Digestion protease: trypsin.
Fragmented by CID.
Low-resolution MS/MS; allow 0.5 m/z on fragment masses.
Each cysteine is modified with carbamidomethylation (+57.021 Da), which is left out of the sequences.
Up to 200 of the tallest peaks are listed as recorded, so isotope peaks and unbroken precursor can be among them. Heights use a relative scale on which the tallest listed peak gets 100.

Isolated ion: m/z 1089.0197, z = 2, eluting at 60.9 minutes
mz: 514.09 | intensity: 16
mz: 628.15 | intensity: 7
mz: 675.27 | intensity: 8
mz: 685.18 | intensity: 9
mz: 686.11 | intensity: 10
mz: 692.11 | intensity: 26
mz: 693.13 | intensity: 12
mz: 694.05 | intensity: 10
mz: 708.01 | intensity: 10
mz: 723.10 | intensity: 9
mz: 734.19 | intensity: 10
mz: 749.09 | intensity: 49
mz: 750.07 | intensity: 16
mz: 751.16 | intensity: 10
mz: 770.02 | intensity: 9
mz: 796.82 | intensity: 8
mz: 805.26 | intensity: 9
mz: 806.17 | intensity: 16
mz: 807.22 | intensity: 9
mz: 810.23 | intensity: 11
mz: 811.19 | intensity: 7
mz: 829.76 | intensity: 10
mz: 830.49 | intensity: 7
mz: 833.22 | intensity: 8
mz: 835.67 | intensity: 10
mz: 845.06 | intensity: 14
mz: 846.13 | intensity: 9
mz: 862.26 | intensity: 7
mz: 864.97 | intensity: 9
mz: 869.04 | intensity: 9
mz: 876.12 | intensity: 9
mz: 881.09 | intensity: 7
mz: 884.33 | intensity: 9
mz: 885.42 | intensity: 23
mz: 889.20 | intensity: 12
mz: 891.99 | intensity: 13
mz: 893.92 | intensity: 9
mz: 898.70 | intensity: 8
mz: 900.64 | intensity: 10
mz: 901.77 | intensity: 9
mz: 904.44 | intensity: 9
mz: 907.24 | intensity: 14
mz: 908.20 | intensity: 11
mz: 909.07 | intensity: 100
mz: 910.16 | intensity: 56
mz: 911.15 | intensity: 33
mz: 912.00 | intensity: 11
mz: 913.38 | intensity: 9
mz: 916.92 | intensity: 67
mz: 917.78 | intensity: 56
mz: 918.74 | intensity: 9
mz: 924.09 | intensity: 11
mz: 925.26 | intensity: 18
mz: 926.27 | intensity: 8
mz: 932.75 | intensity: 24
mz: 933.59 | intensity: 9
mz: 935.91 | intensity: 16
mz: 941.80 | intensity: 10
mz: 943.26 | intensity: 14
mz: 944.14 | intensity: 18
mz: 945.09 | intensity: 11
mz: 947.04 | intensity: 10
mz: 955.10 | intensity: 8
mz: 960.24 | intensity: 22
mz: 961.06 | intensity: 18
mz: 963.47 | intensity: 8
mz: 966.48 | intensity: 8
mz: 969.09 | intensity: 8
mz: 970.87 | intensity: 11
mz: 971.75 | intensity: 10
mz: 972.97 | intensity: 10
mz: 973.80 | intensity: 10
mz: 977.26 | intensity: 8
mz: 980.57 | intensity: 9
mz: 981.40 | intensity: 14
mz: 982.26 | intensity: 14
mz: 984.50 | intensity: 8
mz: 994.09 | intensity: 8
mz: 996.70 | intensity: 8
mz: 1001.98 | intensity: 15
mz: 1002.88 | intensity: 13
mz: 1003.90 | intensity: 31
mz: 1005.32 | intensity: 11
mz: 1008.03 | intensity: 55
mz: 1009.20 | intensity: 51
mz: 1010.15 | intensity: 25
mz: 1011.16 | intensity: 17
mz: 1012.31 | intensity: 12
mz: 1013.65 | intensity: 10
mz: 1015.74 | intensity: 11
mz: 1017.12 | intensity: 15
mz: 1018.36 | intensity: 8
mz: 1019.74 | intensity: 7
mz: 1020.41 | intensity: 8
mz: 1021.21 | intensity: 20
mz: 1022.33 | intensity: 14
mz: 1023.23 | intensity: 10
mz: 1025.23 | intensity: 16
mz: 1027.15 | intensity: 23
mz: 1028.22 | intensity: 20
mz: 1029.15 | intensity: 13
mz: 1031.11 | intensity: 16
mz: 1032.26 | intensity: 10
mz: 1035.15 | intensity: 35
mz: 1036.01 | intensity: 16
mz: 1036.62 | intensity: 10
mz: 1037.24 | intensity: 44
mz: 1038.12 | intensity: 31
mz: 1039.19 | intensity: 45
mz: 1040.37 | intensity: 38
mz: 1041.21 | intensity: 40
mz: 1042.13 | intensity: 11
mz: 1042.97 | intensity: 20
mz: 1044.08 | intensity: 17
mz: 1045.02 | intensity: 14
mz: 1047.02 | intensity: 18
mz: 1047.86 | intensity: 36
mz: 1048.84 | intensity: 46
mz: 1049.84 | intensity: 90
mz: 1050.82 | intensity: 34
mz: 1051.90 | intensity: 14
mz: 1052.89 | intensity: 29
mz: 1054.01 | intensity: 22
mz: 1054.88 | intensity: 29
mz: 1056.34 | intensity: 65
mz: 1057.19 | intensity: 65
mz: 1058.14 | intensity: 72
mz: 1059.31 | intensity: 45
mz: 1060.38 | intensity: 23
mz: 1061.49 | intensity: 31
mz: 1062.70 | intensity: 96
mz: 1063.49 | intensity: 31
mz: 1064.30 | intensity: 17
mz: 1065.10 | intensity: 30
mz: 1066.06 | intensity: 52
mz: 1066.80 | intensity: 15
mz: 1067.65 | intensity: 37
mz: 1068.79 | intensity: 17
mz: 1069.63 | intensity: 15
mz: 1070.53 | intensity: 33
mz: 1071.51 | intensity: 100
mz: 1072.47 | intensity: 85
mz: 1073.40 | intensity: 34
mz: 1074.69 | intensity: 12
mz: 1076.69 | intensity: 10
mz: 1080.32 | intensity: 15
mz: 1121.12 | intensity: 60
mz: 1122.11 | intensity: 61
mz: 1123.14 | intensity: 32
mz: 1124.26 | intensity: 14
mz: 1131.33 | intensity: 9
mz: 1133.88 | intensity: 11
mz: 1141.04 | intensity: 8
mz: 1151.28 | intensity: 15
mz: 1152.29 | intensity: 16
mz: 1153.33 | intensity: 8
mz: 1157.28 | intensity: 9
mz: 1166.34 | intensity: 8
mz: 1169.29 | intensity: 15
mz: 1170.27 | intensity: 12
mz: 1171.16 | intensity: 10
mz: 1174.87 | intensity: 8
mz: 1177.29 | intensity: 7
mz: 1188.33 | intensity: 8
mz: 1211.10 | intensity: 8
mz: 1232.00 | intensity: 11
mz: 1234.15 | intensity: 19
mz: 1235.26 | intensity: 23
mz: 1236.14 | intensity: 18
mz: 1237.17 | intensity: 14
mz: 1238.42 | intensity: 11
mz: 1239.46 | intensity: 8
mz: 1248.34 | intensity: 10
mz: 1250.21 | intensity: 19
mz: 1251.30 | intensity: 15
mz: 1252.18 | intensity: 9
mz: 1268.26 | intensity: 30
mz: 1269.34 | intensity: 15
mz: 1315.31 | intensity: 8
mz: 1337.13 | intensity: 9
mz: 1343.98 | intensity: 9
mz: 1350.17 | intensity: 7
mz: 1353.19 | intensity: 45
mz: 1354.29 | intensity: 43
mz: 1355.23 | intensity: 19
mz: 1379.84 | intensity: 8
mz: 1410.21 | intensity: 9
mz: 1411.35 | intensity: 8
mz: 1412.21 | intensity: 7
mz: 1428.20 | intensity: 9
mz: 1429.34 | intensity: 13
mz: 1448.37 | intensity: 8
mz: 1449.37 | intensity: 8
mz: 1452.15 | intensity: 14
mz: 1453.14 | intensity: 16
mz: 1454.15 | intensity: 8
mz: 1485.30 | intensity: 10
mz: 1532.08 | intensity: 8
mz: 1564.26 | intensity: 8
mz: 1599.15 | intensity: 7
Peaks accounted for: 692.11 = y6 | 693.13 = y6 isotope | 749.09 = y7 | 750.07 = y7 isotope | 909.07 = y8 | 910.16 = y8 isotope | 916.92 = y17²⁺ | 943.26 = b10 | 1003.90 = y19²⁺ | 1008.03 = y9 | 1056.34 = b11 | 1121.12 = y10 | 1169.29 = b12 | 1170.27 = b12 isotope | 1448.37 = y13 | 1449.37 = y13 isotope
Leading candidate: GLSSPGDDTLILVCGPPGM[+15.9949]M[+15.9949]K - near certain
Calculated monoisotopic mass: 2176.0214 Da
Neutral mass: 2176.025 Da
Order not fixed by the main ion series: G1-L2, P5-D8, T9-L10, P16-K21